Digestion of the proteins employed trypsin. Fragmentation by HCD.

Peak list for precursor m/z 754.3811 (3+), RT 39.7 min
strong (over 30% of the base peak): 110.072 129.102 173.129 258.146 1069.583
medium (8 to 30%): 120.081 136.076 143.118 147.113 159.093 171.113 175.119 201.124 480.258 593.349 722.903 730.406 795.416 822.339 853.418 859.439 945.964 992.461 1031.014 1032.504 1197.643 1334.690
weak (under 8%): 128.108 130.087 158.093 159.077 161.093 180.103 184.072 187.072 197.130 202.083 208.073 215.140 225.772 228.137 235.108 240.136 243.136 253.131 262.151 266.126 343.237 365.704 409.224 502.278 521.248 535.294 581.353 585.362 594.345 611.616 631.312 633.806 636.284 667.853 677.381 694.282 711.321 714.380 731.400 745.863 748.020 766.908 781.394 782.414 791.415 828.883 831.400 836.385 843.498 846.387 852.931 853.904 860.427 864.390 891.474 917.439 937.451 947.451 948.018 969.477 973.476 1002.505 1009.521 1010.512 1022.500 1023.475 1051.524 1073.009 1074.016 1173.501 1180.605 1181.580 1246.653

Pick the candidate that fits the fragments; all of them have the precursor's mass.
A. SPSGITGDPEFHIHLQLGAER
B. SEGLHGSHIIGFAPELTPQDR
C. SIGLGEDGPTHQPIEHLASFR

Answer: C
Matched b and y ions per candidate: 1 for A, 1 for B and 21 for C.

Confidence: firm
Fragment annotation:
mz,ion
175.119,y1 +R
409.224,y3 +SF
480.258,y4 +A
593.349,y5 +L
730.406,y6 +H
365.704,y6++
859.439,y7 +E
1069.583,y9 +PI
535.294,y9++
1197.643,y10 +Q
1334.690,y11 +H
667.853,y11++
766.908,y13++ +PT
795.416,y14++ +G
852.931,y15++ +D
917.439,y16++ +E
945.964,y17++ +G
1002.505,y18++ +L
1031.014,y19++ +G
201.124,b2 +SI
258.146,b3 +G
158.093,y1-NH3
1180.605,y10-NH3
937.451,y17-NH3++
1022.500,y19-NH3++
240.136,b3-H2O
173.129,a2
143.118,IG-CO internal
159.077,AS internal
171.113,IG internal
187.072,GE internal
215.140,IE-CO internal
228.137,GLG internal
235.108,SF internal
243.136,IE internal
266.126,HQ internal
110.072,H immonium
120.081,F immonium